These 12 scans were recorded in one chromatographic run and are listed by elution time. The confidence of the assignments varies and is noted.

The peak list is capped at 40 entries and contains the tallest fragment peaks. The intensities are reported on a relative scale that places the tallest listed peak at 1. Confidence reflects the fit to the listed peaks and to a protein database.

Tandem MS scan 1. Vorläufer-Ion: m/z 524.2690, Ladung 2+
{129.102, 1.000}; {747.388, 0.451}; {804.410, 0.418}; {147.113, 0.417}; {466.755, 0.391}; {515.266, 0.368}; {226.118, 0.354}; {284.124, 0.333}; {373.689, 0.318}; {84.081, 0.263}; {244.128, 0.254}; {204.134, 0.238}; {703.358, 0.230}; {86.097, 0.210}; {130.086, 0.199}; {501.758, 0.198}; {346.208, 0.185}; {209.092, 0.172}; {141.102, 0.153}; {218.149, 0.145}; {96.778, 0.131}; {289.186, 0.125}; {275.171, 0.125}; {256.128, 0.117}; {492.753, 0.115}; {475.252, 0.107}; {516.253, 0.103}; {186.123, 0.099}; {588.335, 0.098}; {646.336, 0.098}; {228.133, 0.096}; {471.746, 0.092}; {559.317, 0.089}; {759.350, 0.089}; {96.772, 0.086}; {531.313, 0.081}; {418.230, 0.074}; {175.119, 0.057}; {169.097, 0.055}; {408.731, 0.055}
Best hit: DKTDIE[Carbamidomethyl]AAK
Assignment confidence: 0.35
Could also be: DKTD[Carbamidomethyl]IEAAK - 0.30; DK[Carbamidomethyl]TDIEAAK - 0.05
The doubt is over which residue is modified.
Explained peaks for the leading candidate: 84.081 imm K-NH3, 86.097 imm L/I, 129.102 y1-H2O, 130.086 y1-NH3, 147.113 y1, 218.149 y2, 226.118 b2-H2O, 244.128 b2, 289.186 y3, 466.755 y8²⁺, 475.252 y4, 515.266 precursor-H2O²⁺, 588.335 y5, 703.358 y6, 759.350 b6, 804.410 y7

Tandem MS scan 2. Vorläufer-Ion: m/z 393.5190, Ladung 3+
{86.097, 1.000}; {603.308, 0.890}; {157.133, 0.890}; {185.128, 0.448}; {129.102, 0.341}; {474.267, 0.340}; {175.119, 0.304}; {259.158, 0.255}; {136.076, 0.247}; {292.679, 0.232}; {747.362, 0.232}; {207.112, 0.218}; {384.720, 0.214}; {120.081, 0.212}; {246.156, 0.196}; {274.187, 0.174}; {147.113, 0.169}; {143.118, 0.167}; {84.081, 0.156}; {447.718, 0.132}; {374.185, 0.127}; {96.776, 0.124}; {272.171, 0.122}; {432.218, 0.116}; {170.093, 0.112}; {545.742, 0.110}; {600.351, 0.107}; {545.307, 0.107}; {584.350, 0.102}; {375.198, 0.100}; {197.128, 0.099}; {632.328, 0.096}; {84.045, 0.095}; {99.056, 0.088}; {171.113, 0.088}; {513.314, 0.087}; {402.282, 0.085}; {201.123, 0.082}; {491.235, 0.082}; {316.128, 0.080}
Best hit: MADIDDTLQR picked at isotope +1
Assignment confidence: 0.40
Explained peaks: 84.045 imm Q-NH3, 86.097 imm L/I, 175.119 y1, 259.158 y4²⁺, 374.185 y6²⁺, 747.362 y6

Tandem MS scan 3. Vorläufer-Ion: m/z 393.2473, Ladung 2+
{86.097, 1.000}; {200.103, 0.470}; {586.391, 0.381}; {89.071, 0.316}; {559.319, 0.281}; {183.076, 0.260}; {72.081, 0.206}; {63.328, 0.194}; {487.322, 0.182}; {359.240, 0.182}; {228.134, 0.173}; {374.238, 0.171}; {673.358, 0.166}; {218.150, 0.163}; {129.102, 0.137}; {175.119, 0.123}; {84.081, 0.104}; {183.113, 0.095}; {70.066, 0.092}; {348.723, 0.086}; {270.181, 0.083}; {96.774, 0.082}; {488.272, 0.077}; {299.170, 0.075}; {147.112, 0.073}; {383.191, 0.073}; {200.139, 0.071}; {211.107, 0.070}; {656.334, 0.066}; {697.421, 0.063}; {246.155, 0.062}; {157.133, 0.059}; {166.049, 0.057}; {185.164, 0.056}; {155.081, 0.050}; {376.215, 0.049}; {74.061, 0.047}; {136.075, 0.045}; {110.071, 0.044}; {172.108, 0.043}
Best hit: AQVLGVAK
Assignment confidence: 0.99
Cleavages seen: 5 of 7 | Termini: one end was not made by the enzyme
Explained peaks: 72.081 imm V, 84.081 imm K-NH3, 86.097 imm L/I, 129.102 y1-H2O, 147.112 y1, 172.108 a2, 183.076 b2-NH3, 200.103 b2, 200.139 y2-H2O, 218.150 y2, 228.134 internal-QV, 270.181 internal-VLG, 299.170 b3, 374.238 y4, 487.322 y5, 586.391 y6, 697.421 y7-NH3

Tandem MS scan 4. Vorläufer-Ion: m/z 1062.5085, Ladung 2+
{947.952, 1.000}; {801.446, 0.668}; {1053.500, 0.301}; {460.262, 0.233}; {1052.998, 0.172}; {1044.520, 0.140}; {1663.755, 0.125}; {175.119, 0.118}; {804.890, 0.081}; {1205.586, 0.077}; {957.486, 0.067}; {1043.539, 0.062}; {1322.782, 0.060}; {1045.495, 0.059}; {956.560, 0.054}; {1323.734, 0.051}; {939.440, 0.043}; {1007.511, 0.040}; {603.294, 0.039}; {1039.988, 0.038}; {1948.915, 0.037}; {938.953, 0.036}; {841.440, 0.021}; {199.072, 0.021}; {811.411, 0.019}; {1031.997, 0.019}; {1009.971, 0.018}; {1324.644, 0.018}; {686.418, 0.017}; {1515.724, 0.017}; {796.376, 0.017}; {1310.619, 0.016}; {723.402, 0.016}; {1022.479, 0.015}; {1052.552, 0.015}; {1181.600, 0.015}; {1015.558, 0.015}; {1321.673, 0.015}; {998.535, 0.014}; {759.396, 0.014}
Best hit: LDATNPSGGEEQIHVDRER picked at isotope +1
Assignment confidence: 0.90
Cleavages seen: 7 of 18
Explained peaks: 175.119 y1, 460.262 y3, 796.376 y14-NH3²⁺, 804.890 y14²⁺, 811.411 y6, 938.953 y17-H2O²⁺, 939.440 y17-NH3²⁺, 947.952 y17²⁺, 1052.552 y8, 1052.998 precursor-H2O²⁺, 1053.500 precursor-NH3²⁺, 1181.600 y9, 1663.755 b16, 1948.915 b18

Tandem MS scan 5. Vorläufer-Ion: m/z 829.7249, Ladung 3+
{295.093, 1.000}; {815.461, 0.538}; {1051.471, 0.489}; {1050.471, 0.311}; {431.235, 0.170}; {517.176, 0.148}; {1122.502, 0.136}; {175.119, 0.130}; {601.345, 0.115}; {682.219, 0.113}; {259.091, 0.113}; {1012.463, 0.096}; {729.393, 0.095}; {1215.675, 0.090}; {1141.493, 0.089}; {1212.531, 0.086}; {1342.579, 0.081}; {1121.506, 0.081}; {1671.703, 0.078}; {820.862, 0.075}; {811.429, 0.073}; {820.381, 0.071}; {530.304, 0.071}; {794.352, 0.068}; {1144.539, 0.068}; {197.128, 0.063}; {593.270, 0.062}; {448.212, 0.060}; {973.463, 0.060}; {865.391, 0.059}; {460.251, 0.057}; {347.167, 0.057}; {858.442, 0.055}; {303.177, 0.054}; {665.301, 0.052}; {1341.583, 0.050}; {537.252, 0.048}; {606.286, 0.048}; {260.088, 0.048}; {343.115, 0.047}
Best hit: LTELQQEQQQDGNDEQAVQQR picked at isotope +2
Assignment confidence: 0.85
Cleavages seen: 9 of 20
Explained peaks: 175.119 y1, 197.128 b2-H2O, 303.177 y2, 431.235 y3, 530.304 y4, 601.345 y5, 729.393 y6, 858.442 y7, 973.463 y8, 1144.539 y10

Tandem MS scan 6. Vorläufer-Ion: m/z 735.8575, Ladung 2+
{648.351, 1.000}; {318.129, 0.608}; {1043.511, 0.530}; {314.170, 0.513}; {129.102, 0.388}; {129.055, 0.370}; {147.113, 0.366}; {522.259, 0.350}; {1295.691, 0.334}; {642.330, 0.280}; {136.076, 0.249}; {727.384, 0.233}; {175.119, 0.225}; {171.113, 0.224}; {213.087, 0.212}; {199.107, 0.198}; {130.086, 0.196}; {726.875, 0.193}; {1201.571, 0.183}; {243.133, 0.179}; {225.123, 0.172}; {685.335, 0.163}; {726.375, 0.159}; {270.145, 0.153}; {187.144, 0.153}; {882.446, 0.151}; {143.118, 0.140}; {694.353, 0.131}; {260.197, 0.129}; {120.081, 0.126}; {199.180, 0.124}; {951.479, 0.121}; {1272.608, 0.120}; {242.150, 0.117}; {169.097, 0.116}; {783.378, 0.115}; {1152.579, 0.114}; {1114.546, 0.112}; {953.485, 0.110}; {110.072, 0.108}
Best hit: TPASYEYNVAVT[Formyl]K
Assignment confidence: 0.80
Explained peaks: 129.102 y1-H2O, 130.086 y1-NH3, 136.076 imm Y, 147.113 y1, 171.113 a2, 199.107 b2, 242.150 a3, 270.145 b3, 685.335 y12²⁺, 951.479 y8, 1114.546 y9, 1201.571 y10, 1272.608 y11

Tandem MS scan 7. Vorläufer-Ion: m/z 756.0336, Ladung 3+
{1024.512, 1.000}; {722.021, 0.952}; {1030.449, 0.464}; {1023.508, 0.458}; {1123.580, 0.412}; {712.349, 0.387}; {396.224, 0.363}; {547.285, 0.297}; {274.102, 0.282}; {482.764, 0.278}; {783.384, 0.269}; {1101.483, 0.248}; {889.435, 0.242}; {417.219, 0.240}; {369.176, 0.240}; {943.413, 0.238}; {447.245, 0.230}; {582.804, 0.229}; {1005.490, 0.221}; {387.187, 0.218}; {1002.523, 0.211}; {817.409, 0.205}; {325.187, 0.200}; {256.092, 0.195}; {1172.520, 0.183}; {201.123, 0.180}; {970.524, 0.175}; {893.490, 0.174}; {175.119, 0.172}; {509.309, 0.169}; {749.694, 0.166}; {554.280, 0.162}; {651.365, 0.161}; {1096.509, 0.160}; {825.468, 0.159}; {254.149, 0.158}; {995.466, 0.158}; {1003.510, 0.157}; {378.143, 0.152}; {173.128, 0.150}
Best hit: GRPTPAALEAEAASC[Carbamidomethyl]AGTHGQGR picked at isotope +1
Assignment confidence: 0.99
Cleavages seen: 11 of 22
Explained peaks: 175.119 y1, 417.219 y4, 447.245 b9²⁺, 482.764 b10²⁺, 547.285 b11²⁺, 554.280 y5, 582.804 b12²⁺, 712.349 y7, 749.694 precursor-H2O³⁺, 783.384 y8, 893.490 b9, 943.413 y9, 1030.449 y10, 1101.483 y11, 1172.520 y12

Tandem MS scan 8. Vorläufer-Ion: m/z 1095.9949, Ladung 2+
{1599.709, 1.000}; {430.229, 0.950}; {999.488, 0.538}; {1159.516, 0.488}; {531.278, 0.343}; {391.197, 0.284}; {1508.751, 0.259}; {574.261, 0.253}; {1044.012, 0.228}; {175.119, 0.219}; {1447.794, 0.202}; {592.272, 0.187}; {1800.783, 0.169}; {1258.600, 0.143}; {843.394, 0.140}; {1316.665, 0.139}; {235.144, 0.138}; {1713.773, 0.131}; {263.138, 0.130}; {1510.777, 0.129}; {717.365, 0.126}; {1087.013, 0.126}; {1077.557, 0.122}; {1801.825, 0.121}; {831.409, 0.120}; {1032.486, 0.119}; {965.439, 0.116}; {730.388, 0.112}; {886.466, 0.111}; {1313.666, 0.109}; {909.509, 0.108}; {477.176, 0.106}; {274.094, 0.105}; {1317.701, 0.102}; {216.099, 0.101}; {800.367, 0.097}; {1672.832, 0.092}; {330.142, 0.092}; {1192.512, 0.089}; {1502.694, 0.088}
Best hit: YVQSNPDEVC[Carbamidomethyl]PANWTPGEK
Assignment confidence: 0.99
Cleavages seen: 9 of 18 | Termini: one end was not made by the enzyme
Explained peaks: 216.099 internal-QS, 235.144 a2, 263.138 b2, 330.142 internal-QSN, 391.197 b3, 430.229 y4, 531.278 y5, 574.261 b5-H2O, 592.272 b5, 717.365 y6, 800.367 y14²⁺, 999.488 y9, 1159.516 y10, 1258.600 y11, 1599.709 y14, 1800.783 y16

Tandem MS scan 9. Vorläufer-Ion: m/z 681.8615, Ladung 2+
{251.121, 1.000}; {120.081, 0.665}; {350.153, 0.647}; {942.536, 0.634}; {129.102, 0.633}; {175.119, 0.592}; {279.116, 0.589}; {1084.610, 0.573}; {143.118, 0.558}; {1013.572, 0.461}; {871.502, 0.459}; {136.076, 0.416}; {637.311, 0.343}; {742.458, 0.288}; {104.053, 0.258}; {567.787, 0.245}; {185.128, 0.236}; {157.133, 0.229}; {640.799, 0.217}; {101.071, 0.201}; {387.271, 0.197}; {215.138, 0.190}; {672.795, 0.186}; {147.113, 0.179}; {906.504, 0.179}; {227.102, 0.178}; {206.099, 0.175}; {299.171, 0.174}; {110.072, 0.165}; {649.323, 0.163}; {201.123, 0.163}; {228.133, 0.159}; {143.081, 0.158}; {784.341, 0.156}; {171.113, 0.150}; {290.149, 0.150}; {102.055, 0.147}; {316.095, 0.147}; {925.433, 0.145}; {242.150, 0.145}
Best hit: MFAAAEQQVLVR
Assignment confidence: 0.99
Cleavages seen: 7 of 11 | Termini: one end was not made by the enzyme
Explained peaks: 101.071 imm Q, 102.055 imm E, 104.053 imm M, 120.081 imm F, 143.081 internal-AA, 175.119 y1, 228.133 internal-QV, 251.121 a2, 279.116 b2, 290.149 internal-FAA, 350.153 b3, 387.271 y3, 742.458 y6, 871.502 y7, 942.536 y8, 1013.572 y9, 1084.610 y10

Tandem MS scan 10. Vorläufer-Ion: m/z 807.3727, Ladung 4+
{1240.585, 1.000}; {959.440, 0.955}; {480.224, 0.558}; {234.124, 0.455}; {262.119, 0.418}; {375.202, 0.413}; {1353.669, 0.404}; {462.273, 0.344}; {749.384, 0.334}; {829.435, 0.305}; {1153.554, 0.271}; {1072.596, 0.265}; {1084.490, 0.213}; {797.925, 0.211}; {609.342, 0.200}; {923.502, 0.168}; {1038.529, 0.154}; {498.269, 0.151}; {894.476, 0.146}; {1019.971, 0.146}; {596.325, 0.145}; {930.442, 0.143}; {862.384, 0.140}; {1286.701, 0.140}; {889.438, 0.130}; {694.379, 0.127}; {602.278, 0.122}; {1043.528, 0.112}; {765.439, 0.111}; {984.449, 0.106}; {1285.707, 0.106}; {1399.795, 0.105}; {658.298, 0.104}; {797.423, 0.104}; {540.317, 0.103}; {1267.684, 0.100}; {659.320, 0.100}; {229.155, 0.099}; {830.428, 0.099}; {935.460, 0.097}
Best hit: LAHHGEEGVLC[Carbamidomethyl]LFSDSTNAEVPGFC[Carbamidomethyl]PPER picked at isotope +1
Assignment confidence: 0.90
Cleavages seen: 10 of 28
Explained peaks: 480.224 y8²⁺, 498.269 y4, 602.278 b11²⁺, 658.298 y5, 862.384 y7, 930.442 b9, 959.440 y8, 984.449 b18²⁺, 1019.971 b19²⁺, 1043.528 b10, 1084.490 b20²⁺, 1240.585 y11-H2O

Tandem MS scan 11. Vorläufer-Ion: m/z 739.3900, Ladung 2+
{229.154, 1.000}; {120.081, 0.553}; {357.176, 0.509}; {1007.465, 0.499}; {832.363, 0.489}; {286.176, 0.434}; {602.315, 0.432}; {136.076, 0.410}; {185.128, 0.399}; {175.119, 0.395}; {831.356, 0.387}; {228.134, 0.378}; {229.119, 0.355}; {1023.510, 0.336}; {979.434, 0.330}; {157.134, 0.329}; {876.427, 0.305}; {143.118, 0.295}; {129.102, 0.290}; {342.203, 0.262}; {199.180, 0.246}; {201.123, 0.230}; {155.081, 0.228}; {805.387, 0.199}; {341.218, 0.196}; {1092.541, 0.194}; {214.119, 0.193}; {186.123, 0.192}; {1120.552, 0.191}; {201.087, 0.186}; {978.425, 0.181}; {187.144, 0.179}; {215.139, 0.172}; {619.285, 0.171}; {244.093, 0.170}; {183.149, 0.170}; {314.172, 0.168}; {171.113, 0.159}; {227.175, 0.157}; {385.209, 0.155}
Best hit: LINYC[Carbamidomethyl]LVTGGTGPL
Assignment confidence: 0.85
Cleavages seen: 5 of 13 | Termini: one end was not made by the enzyme
Explained peaks: 136.076 imm Y, 199.180 a2, 227.175 b2, 229.154 y2, 286.176 y3, 341.218 b3, 602.315 y7

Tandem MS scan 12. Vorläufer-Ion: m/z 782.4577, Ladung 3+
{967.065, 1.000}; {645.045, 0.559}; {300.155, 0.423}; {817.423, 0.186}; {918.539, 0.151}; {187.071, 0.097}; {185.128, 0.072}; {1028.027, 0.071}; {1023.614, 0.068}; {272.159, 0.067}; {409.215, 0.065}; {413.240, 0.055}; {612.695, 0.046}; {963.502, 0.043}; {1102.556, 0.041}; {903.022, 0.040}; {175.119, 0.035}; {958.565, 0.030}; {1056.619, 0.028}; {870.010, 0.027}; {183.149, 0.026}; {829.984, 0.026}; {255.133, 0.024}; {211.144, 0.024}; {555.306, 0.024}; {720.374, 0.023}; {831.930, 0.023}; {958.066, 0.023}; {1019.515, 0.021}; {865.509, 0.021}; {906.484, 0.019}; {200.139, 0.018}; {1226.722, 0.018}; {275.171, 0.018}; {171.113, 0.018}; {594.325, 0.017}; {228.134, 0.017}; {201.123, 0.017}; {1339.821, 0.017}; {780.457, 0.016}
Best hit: DAILPPGTGAILAVAASRPTVVAGK
Assignment confidence: 0.90
Cleavages seen: 8 of 24 | Termini: one end was not made by the enzyme
Explained peaks: 171.113 internal-AV, 183.149 internal-LP-CO, 185.128 internal-AI, 187.071 b2, 201.123 internal-TV, 211.144 internal-LP, 228.134 internal-VAG, 272.159 a3, 275.171 y3, 300.155 b3, 413.240 b4, 870.010 y19²⁺, 918.539 y20²⁺, 958.066 y21-H2O²⁺, 958.565 y21-H2O²⁺ M+1, 967.065 y21²⁺, 1023.614 y22²⁺, 1056.619 y11, 1226.722 y13

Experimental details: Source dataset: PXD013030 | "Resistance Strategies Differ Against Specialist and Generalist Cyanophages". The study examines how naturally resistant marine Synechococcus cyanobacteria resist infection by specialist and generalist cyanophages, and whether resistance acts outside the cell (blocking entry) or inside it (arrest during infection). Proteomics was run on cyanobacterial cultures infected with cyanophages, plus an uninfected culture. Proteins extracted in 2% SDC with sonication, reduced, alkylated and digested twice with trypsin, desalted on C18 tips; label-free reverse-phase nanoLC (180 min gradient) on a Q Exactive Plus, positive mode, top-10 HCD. Experimental condition: organism: Synechococcus; treatment: cyanophage infection. Proteins were subjected to digestion with trypsin. These are HCD spectra.